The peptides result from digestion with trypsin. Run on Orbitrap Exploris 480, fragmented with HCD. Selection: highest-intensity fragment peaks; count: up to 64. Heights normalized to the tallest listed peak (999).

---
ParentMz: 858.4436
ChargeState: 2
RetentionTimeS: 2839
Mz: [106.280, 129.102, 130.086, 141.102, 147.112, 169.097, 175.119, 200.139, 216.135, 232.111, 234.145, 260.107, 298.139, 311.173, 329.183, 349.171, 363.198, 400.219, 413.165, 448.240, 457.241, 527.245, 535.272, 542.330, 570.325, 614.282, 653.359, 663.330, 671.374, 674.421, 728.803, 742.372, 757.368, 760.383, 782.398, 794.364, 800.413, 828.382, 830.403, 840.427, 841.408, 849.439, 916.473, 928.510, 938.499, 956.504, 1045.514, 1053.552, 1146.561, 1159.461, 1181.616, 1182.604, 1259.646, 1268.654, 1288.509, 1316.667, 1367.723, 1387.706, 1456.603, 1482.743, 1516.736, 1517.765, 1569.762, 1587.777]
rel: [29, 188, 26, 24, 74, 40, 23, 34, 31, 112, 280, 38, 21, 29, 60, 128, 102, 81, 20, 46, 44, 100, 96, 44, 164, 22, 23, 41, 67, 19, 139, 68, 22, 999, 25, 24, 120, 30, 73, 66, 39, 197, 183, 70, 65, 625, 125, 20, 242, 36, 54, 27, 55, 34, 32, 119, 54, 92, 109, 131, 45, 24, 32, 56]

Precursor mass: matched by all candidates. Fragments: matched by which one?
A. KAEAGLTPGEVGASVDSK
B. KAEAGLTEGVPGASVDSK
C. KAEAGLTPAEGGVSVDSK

Candidate B. b and y ions matched in the spectrum: 25 for A, 29 for B and 23 for C.

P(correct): 0.99
What each peak is:
y8+ 760.383
b10+ 956.504
y2+ 234.145
y12+ 1146.561
precursor-H2O++ 849.439
y1-H2O+ 129.102
y10+ 916.473
b6+ 570.325
b16+ 1482.743
y3+ 349.171
y11+ 1045.514
b8+ 800.413
y14+ 1316.667
PGASVD internal 527.245
y5+ 535.272
y15+ 1387.706
b4+ 400.219
y1+ 147.112
a10+ 928.510
y8-H2O+ 742.372
b7+ 671.374
b10-H2O+ 938.499
b3+ 329.183
y17+ 1587.777
y13+ 1259.646
b15+ 1367.723
b13+ 1181.616
y4+ 448.240
y16+ 1516.736
b5+ 457.241
a6+ 542.330
y7+ 663.330
b2+ 200.139
b14+ 1268.654
b17+ 1569.762
y2-H2O+ 216.135
b3-H2O+ 311.173
y1-NH3+ 130.086
b8-H2O+ 782.398
b7-H2O+ 653.359
b11+ 1053.552